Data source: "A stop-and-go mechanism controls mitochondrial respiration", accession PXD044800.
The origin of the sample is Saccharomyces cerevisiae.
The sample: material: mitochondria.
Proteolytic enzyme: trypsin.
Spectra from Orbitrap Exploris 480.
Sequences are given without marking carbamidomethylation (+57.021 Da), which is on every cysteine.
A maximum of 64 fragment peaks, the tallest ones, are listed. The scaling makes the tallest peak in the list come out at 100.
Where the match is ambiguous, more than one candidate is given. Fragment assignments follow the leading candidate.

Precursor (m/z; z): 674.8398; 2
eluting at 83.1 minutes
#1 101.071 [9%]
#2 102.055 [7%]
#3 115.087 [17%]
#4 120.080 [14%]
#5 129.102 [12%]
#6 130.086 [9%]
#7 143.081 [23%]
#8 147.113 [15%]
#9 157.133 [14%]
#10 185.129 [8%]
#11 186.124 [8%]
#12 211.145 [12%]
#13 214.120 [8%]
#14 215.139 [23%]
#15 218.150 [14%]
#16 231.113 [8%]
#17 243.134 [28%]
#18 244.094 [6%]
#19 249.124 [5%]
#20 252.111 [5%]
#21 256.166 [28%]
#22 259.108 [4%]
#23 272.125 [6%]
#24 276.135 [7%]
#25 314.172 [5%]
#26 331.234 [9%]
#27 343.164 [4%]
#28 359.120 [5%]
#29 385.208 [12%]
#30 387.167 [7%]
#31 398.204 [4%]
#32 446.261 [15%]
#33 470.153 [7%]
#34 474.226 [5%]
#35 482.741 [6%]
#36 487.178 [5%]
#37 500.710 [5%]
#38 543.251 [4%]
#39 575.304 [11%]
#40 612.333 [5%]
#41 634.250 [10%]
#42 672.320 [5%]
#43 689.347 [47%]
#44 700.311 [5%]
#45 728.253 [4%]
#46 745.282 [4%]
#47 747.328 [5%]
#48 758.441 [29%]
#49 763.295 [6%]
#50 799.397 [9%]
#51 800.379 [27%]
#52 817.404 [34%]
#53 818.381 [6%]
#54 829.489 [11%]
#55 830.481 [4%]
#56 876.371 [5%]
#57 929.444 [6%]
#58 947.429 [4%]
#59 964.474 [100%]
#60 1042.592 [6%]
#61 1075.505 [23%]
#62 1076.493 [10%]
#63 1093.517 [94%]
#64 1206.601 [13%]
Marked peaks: 101.07 = imm(Q), 102.06 = imm(E), 115.09 = a2+, 120.08 = imm(F), 129.10 = y1-H2O+, 130.09 = y1-NH3+, 143.08 = b2+, 147.11 = y1+, 157.13 = internal-AI-CO, 185.13 = internal-AI, 215.14 = internal-IE-CO, 218.15 = y2+, 243.13 = internal-IE, 244.09 = internal-NE, 256.17 = b3+, 276.14 = internal-FQ, 314.17 = internal-AIE, 331.23 = y3+, 359.12 = internal-NED, 385.21 = b4+, 446.26 = y4+, 474.23 = y8-NH3++, 482.74 = y8++, 487.18 = internal-QNED, 575.30 = y5+, 672.32 = y6-NH3+, 689.35 = y6+, 799.40 = y7-H2O+, 800.38 = y7-NH3+, 817.40 = y7+, 964.47 = y8+, 1075.51 = y9-H2O+, 1076.49 = y9-NH3+, 1093.52 = y9+, 1206.60 = y10+
Best hit: AAIEFQNEDLAK 0.99
Modifications: none; Chemical formula: C59H93N15O21; Precursor mass error: -1.5 ppm; Explained intensity: 77%; Backbone bonds with an ion: 10 of 11; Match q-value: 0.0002; Taxon: Saccharomyces cerevisiae; Residues whose order the peaks leave open: none